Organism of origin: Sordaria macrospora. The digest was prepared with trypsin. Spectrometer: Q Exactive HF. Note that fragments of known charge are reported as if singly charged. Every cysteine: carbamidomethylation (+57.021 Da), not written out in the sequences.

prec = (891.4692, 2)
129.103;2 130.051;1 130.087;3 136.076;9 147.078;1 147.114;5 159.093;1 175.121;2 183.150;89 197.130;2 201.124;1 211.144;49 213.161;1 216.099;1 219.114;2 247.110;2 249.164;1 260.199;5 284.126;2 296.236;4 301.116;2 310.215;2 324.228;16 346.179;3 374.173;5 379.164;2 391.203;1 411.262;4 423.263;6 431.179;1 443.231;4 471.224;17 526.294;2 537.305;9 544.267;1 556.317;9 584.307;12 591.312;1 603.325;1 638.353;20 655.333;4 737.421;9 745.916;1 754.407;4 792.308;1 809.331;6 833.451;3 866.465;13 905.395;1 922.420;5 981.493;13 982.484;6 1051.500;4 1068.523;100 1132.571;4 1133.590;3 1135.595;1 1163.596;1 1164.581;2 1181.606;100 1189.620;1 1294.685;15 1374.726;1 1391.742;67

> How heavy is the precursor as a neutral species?
The expression (m/z − 1.00728) × 2 evaluates to 1780.924 Da.

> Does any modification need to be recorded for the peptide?
None.

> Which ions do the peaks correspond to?
y1 +K = 147.114 | y2 +L = 260.199 | y3 +Y = 423.263 | y4 +N = 537.305 | y5 +T = 638.353 | y6 +V = 737.421 | y7 +E = 866.465 | y8 +D = 981.493 | y9 +S = 1068.523 | y10 +I = 1181.606 | y10²⁺ = 591.312 | y11 +I = 1294.685 | y12 +P = 1391.742 | y13²⁺ +V = 745.916 | b3 +QYV = 391.203 | y1-H2O = 129.103 | y1-NH3 = 130.087 | y9-NH3 = 1051.500 | y10-H2O = 1163.596 | y10-NH3 = 1164.581 | y12-NH3 = 1374.726 | b3-NH3 = 374.173 | b4-NH3 = 471.224 | b5-NH3 = 584.307 | int(PI-CO) = 183.150 | int(VP) = 197.130 | int(IS) = 201.124 | int(PI) = 211.144 | int(TN) = 216.099 | int(VPI) = 310.215 | int(PII) = 324.228 | int(TNY) = 379.164 | int(PIIS) = 411.262 | int(SDEV) = 431.179 | int(PIISDE) = 655.333 | imm Y = 136.076

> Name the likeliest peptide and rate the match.
QYVPIISDEVTNYLK
Chance of being right: 0.99
Next best: n/a

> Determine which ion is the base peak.
The signal at m/z 1181.606 is annotated y10: the last 10 residues (ISDEVTNYLK), charge 1+.